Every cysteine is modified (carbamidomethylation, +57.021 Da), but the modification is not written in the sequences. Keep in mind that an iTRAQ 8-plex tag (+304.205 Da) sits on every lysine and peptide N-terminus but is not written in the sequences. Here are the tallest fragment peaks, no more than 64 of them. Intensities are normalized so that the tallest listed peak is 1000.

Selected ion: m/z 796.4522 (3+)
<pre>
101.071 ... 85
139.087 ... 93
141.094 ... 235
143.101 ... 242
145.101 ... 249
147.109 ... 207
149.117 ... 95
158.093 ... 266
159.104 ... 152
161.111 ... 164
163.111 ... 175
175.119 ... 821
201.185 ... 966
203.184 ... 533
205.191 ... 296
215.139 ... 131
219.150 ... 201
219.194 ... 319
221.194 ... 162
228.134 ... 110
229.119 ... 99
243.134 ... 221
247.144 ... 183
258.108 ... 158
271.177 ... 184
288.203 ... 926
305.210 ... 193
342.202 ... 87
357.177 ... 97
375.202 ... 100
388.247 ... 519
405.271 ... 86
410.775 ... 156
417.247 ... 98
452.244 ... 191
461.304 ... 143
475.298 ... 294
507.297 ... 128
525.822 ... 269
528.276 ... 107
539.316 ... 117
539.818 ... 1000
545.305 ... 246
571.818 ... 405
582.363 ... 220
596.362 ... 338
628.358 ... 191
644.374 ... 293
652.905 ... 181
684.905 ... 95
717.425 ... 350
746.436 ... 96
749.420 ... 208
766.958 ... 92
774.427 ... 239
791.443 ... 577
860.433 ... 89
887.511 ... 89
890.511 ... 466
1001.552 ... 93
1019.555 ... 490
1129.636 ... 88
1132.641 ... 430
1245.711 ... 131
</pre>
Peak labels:
175.12 → y1 +R
288.20 → y2 +L
417.25 → y3 +E
545.31 → y4 +Q
644.37 → y5 +V
791.44 → y6 +F
890.51 → y7 +V
1019.56 → y8 +E
1132.64 → y9 +I
1245.71 → y10 +I
452.24 → b1 +M(+15.99)
507.30 → b3^2 +KE
571.82 → b4^2 +E
628.36 → b5^2 +I
684.91 → b6^2 +I
749.42 → b7^2 +E
158.09 → y1-NH3
271.18 → y2-NH3
528.28 → y4-NH3
1001.55 → y8-H2O
215.14 → internal EI-CO
219.15 → internal VF-CO
228.13 → internal VQ
229.12 → internal EV
243.13 → internal EI
247.14 → internal VF
258.11 → internal QE
342.20 → internal IEV
357.18 → internal VQE
375.20 → internal FVQ
101.07 → imm(Q)
305.21 → cleaved tag
Plausible peptides:
  M(+15.99)KEEIIEVFVQELR - 99%
Theoretical neutral mass: 2386.3391 Da
Precursor mass error: -1.8 ppm
Share of listed intensity explained: 49%
Bonds covered: 12 of 13
Order not fixed by the main ion series: K2-E3

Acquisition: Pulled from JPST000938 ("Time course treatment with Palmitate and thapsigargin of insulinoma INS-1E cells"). Organism of origin: Rattus rattus. The sample: material: INS-1E insulinoma cells; strain: INS-1E. Proteolytic enzyme: trypsin. The instrument was LTQ Orbitrap Velos, and the fragmentation method was HCD.